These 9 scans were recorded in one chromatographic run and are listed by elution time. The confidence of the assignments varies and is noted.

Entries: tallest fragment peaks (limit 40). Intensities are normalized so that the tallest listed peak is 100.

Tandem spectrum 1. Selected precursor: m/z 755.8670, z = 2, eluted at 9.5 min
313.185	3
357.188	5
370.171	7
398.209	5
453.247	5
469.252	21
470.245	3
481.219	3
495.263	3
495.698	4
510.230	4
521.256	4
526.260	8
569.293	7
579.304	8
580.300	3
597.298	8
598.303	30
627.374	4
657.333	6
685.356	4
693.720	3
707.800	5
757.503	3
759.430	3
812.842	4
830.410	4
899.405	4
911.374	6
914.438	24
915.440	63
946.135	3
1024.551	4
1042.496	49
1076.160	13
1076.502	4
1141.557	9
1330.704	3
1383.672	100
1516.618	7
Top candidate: GAP(ox)GAVGAP(ox)GPAGATGDR 35%; another sequence or form 65%
Marked peaks: 1042.496 y12, 914.438 y10, 1141.557 y13, 526.260 b7, 597.298 b8, 370.171 b5

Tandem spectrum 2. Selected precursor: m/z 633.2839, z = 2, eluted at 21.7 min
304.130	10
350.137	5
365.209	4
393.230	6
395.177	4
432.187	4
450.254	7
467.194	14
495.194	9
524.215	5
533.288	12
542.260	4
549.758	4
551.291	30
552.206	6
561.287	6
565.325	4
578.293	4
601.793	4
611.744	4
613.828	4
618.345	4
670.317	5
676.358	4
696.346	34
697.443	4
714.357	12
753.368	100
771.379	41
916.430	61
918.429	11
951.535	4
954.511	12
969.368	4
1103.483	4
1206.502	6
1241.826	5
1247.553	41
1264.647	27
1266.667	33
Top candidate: no peptide assigned

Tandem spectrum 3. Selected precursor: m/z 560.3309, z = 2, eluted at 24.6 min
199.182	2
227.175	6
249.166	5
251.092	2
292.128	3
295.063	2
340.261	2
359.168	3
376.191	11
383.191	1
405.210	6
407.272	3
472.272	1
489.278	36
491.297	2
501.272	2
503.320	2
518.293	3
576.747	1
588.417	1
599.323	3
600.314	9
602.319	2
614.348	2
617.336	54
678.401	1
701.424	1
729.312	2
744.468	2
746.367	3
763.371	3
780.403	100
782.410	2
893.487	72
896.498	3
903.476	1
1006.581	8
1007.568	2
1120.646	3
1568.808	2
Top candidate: ILLYHAVKY 98%
Modified residues: none; Mass error: -1.4 ppm; Intensity explained: 69%
Marked peaks: 780.403 y6, 893.487 y7, 617.336 y5, 600.314 y5-NH3, 1006.581 y8, 227.175 b2, 763.371 y6-NH3, 503.320 b4, 340.261 b3, 199.182 a2

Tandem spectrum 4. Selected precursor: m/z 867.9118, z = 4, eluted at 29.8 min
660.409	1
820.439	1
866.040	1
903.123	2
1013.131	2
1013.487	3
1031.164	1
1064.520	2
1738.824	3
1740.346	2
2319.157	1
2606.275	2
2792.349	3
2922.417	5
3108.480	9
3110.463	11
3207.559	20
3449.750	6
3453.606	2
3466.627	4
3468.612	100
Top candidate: not identified

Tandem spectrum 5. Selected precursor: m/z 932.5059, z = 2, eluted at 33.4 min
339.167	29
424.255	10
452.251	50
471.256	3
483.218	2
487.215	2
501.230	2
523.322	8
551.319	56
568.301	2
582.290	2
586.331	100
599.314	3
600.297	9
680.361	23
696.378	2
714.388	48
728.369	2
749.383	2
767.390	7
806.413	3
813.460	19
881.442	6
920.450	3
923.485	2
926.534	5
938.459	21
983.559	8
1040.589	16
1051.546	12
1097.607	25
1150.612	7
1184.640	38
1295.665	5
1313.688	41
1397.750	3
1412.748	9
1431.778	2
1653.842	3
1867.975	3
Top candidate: SPPAVVEE(me)KWKPQAQR 15%; SPPAVVEEKWK(me)PQAQR 10%; SPPAVVEEK(me)WKPQAQR 10%; another sequence or form 65%
Marked peaks for the leading candidate: 586.331 internal E(me)KWK, 551.319 b6, 452.251 b5, 1313.688 y10, 1184.640 y9, 680.361 b7, 424.255 a5, 1412.748 y11, 523.322 a6, 1295.665 y10-H2O, 599.314 y5, 582.290 y5-NH3, 923.485 p-H2O++

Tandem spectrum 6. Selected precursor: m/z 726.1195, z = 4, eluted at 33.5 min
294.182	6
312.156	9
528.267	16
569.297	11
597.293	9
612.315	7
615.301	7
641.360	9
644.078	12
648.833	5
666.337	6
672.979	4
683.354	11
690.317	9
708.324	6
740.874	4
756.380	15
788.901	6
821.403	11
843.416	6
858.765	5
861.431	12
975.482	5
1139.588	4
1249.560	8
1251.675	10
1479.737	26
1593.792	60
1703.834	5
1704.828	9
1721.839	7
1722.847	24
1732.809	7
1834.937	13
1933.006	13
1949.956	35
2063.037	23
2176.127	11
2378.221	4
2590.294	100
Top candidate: EIS(-h2o)PDTTLLDLQNNDISELRKDDFK 25%; E(-h2o)ISPDTTLLDLQNNDISELRKDDFK 20%; EISPD(-h2o)TTLLDLQNNDISELRKDDFK 15%; EISPDT(-h2o)TLLDLQNNDISELRKDDFK 15%; another sequence or form 25%
Marked peaks for the leading candidate: 2590.294 y22, 1593.792 y13, 1949.956 y16, 1479.737 y12, 2063.037 y17, 528.267 internal PDTTL, 1834.937 y15, 861.431 y14++, 2176.127 y18, 821.403 b8-H2O, 569.297 y9++, 683.354 y11++, 312.156 b3, 1704.828 y14-NH3, 1721.839 y14, 612.315 y15+++, 708.324 b7-H2O, 294.182 y2, 975.482 y16++, 1703.834 y14-H2O, 2378.221 b21

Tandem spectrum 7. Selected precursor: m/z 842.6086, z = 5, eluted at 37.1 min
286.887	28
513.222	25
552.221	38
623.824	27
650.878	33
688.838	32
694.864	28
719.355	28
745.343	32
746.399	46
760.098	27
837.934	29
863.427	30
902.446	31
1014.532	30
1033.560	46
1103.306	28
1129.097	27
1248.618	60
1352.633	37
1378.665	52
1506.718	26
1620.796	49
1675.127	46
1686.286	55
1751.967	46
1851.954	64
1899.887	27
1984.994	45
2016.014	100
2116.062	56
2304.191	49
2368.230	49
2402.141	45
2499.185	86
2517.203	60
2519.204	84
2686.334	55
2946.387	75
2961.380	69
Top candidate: YFAHSILTVSEEEWNTGETYTC(cam)VVAHEALPNRVTER 50%; YFAHSILTVSEEEWNTGQTYTC(cam)VVAHEALPNRVTER isolated at M+1 5%; another sequence or form 45%
Marked peaks for the leading candidate: 2499.185 y22-H2O, 2961.380 y25, 1851.954 y16, 2517.203 y22, 1248.618 b11, 2116.062 y18, 746.399 y13++, 1014.532 b9-H2O, 719.355 b6, 1506.718 b13

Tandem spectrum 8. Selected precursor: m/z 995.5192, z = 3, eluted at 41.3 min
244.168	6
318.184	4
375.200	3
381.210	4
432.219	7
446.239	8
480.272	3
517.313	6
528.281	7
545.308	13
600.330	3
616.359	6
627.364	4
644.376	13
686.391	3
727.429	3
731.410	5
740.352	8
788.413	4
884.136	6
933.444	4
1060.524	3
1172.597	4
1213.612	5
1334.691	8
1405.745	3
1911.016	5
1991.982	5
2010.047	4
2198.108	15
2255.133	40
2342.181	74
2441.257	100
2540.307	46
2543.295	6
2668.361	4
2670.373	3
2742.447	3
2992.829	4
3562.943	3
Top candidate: unassigned

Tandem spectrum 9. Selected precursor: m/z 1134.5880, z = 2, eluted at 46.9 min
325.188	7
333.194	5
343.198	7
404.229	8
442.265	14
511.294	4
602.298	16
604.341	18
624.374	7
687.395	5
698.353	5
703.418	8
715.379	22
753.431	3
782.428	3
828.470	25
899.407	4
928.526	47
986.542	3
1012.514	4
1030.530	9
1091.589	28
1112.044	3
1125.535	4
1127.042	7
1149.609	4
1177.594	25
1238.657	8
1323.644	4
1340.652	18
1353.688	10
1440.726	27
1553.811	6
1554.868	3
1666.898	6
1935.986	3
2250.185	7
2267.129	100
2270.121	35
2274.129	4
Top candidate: (cam)-ATLVC(cam)LISDFYPGAVTVAWK 70%; another sequence or form 30%
Marked peaks: 928.526 y9, 1091.589 y10, 1440.726 y13, 1177.594 b10, 828.470 b7, 715.379 b6, 1340.652 b11, 604.341 y5, 602.298 b5, 442.265 b4, 1353.688 y12, 1030.530 b9, 703.418 y6, 1238.657 y11, 404.229 y3, 343.198 b3, 325.188 b3-H2O, 1553.811 y14, 1666.898 y15, 333.194 y2, 1012.514 b9-H2O, 1935.986 b18

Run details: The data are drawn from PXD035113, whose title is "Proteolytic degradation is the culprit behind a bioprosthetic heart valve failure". Sampled organism(s): Homo sapiens. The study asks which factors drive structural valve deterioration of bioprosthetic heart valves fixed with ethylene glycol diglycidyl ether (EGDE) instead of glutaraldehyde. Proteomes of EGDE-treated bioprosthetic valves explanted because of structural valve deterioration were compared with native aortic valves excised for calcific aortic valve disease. Enzyme: trypsin. Instrument | maXis.